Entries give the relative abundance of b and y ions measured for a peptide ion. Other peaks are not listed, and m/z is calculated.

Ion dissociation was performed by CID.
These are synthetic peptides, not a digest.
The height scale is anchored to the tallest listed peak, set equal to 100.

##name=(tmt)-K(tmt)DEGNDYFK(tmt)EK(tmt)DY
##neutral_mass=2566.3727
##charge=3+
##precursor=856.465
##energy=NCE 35
725.903 (100) y7²⁺
702.455 (82) b2
1117.589 (50) b6
933.470 (29) y11²⁺
559.298 (24) b6²⁺
957.514 (18) b10²⁺
587.428 (16) b1
783.409 (13) y4
654.366 (11) y3
868.948 (11) y10²⁺
990.983 (11) y12²⁺
351.731 (8) b2²⁺
644.371 (8) y6²⁺
831.498 (8) b3
570.837 (5) y5²⁺
640.830 (5) b7²⁺
840.438 (5) y9²⁺
892.993 (5) b9²⁺
1002.562 (5) b5
1287.735 (5) y6
1450.798 (5) y7
714.364 (3) b8²⁺
1140.667 (3) y5
1280.652 (3) b7

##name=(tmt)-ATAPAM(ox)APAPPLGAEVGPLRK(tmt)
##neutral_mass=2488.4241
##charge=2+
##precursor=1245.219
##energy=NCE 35
898.604 (100) y6
1462.894 (71) y12
1630.984 (71) y14
1009.077 (35) y18²⁺
1027.646 (32) y7
1155.705 (29) y9
1044.595 (26) y19²⁺
859.455 (23) b7
1702.021 (23) y15
473.292 (19) b3
1057.585 (19) b20²⁺
1098.683 (16) y8
788.417 (13) b6
1533.931 (13) y13
1591.835 (13) b15
402.255 (10) b2
641.382 (10) b5
799.535 (10) y5
815.996 (10) y14²⁺
1268.789 (10) y10
1690.904 (10) b16
376.276 (6) y1
956.507 (6) b8
1124.597 (6) b10
1221.650 (6) b11
1365.842 (6) y11
1747.925 (6) b17
1849.057 (6) y16
742.514 (3) y4
960.551 (3) y17²⁺
1095.119 (3) y20²⁺
1334.734 (3) b12

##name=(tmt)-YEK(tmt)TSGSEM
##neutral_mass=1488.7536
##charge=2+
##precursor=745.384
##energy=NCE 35
670.859 (100) b8²⁺
606.337 (42) b7²⁺
968.492 (16) y7
562.821 (15) b6²⁺
522.276 (14) b2
534.310 (14) b5²⁺
1097.535 (11) y8
490.794 (8) b4²⁺
393.234 (7) b1
879.534 (4) b3
1211.667 (3) b7
279.101 (2) y2
980.582 (2) b4
484.750 (1) y7²⁺
549.271 (1) y8²⁺
611.234 (1) y6
1067.614 (1) b5
1124.635 (1) b6

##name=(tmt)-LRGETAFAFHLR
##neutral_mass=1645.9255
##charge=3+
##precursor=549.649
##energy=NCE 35
680.372 (100) b10²⁺
538.309 (47) b8²⁺
611.843 (40) b9²⁺
643.367 (20) y5
343.254 (19) b1
572.330 (18) y4
502.790 (16) b7²⁺
736.914 (16) b11²⁺
288.203 (12) y2
790.436 (12) y6
175.119 (10) y1
425.262 (10) y3
393.737 (7) b5²⁺
429.256 (7) b6²⁺
652.847 (6) y11²⁺
962.521 (6) y8
1222.678 (6) b9
286.669 (5) y4²⁺
499.355 (5) b2
685.419 (5) b4
861.473 (5) y7
250.181 (4) b2²⁺
395.722 (4) y6²⁺
857.504 (4) b6
322.187 (3) y5²⁺
431.240 (3) y7²⁺
786.467 (3) b5
1075.610 (3) b8
213.135 (2) y3²⁺
278.692 (2) b3²⁺
481.764 (2) y8²⁺
556.377 (2) b3
1004.573 (2) b7
1148.585 (2) y10

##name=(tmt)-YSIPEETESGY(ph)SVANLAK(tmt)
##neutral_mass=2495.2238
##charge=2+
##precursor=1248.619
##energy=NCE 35
1903.889 (100) y15
593.350 (90) b3
480.266 (44) b2
1178.578 (41) b8
1318.661 (39) y10
1231.629 (32) y9
948.488 (29) b6
745.477 (28) y5
1548.751 (25) y12
819.445 (23) b5
931.577 (22) y7
674.440 (20) y4
1806.836 (18) y14
393.234 (17) b1
447.313 (16) y2
376.276 (15) y1
1174.607 (14) y8
560.397 (13) y3
1049.535 (13) b7
1565.661 (12) b11
1822.799 (10) b14
952.448 (9) y15²⁺
1751.761 (9) b13
844.545 (8) y6
1265.610 (8) b9
1936.841 (6) b15
903.922 (5) y14²⁺
1322.631 (5) b10
1677.793 (5) y13
1052.506 (4) y17²⁺
1008.990 (3) y16²⁺
659.834 (2) y10²⁺
690.402 (2) b4
774.879 (2) y12²⁺
1447.703 (2) y11
616.318 (1) y9²⁺
839.400 (1) y13²⁺
1652.693 (1) b12

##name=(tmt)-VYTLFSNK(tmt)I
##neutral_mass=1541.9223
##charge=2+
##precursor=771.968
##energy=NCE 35
706.434 (100) b4
1214.698 (52) y8
837.503 (49) y5
690.435 (35) y4
1051.635 (32) y7
593.350 (28) b3
329.239 (27) b1
950.587 (25) y6
492.302 (22) b2
853.502 (21) b5
603.403 (13) y3
489.360 (8) y2
940.534 (8) b6
1054.577 (6) b7

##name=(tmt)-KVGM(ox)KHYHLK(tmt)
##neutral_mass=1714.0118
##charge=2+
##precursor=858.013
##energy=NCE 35
1258.693 (100) y8
376.276 (65) y1
1226.667 (59) b8
629.850 (57) y8²⁺
1339.751 (51) b9
358.265 (43) b1
489.360 (43) y2
679.384 (34) y9²⁺
1357.761 (29) y9
457.334 (11) b2
601.339 (4) y7²⁺
670.379 (3) b9²⁺
613.837 (2) b8²⁺
514.355 (1) b3
626.419 (1) y3
661.390 (1) b4
789.485 (1) b5
1201.671 (1) y7

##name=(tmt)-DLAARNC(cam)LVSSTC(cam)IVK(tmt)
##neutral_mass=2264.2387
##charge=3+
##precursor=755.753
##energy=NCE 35
376.276 (100) y1
839.416 (94) b13²⁺
895.958 (82) b14²⁺
475.344 (76) y2
945.492 (71) b15²⁺
961.032 (71) y15²⁺
621.845 (59) b9²⁺
1023.571 (53) y7
665.361 (47) b10²⁺
588.428 (41) y3
748.459 (41) y4
936.539 (35) y6
515.769 (29) b7²⁺
708.877 (29) b11²⁺
849.507 (29) y5
572.311 (24) b8²⁺
600.355 (24) b4
904.490 (24) y14²⁺
345.197 (18) b1
458.281 (18) b2
833.453 (18) y12²⁺
378.732 (12) b5²⁺
529.318 (12) b3
561.823 (12) y8²⁺
1122.639 (12) y8
1242.683 (12) b9
468.773 (6) y6²⁺
512.289 (6) y7²⁺
618.365 (6) y9²⁺
1030.530 (6) b7
1143.614 (6) b8

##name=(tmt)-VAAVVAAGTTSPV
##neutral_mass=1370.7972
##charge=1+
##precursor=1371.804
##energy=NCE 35
811.524 (100) b7
740.487 (92) b6
669.450 (82) b5
969.593 (74) b9
868.545 (58) b8
570.381 (56) b4
1157.673 (40) b11
471.313 (32) b3
1070.641 (12) b10
400.276 (8) b2
1254.725 (2) b12

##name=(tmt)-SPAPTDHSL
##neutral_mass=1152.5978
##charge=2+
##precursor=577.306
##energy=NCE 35
511.759 (100) b8²⁺
468.243 (77) b7²⁺
798.419 (57) b6
485.292 (24) b3
356.193 (12) y3
669.320 (12) y6
317.202 (8) b1
683.393 (8) b5
837.410 (8) y8
935.478 (4) b7
471.220 (3) y4
219.134 (2) y2

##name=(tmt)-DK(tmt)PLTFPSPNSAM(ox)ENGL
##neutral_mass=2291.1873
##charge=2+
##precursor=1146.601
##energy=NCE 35
995.521 (100) b14²⁺
1160.708 (100) b6
1013.640 (86) b5
1344.793 (86) b8
1052.543 (62) b15²⁺
702.455 (59) b2
912.592 (55) b4
1132.494 (55) y11
1081.054 (52) b16²⁺
931.000 (48) b13²⁺
948.409 (45) y9
857.482 (41) b12²⁺
1279.562 (38) y12
345.197 (34) b1
1948.005 (24) y16
821.964 (21) b11²⁺
1555.888 (21) b10
778.448 (17) b10²⁺
974.506 (17) y16²⁺
1590.747 (17) y15
1713.958 (17) b12
1380.610 (14) y13
672.900 (10) b8²⁺
799.508 (10) b3
1035.441 (10) y10
1257.761 (10) b7
1642.921 (10) b11
579.244 (3) y5
737.313 (3) y7

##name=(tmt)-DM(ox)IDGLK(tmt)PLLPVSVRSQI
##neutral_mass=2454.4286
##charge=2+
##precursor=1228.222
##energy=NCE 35
868.553 (100) y14²⁺
1736.100 (43) y14
885.515 (35) y8
1208.736 (35) y11
1162.674 (17) b17²⁺
720.344 (13) b4
1056.127 (13) y17²⁺
1570.928 (13) b10
998.599 (9) y9
689.394 (4) y6
890.449 (4) b6
926.067 (4) y15²⁺
1055.129 (4) b15²⁺
1098.645 (4) b16²⁺
1111.683 (4) y10
1247.707 (4) b7
1565.994 (4) y12

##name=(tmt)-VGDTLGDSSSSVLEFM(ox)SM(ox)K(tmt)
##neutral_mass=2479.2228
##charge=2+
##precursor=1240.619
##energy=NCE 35
887.467 (100) b7
501.287 (55) b3
1593.770 (55) y12
1576.790 (27) b14
1447.748 (18) b13
1979.950 (18) y16
715.419 (9) b5
1033.490 (9) y6
1146.574 (9) y7
1334.664 (9) b12
1723.859 (9) b15
1765.819 (9) y14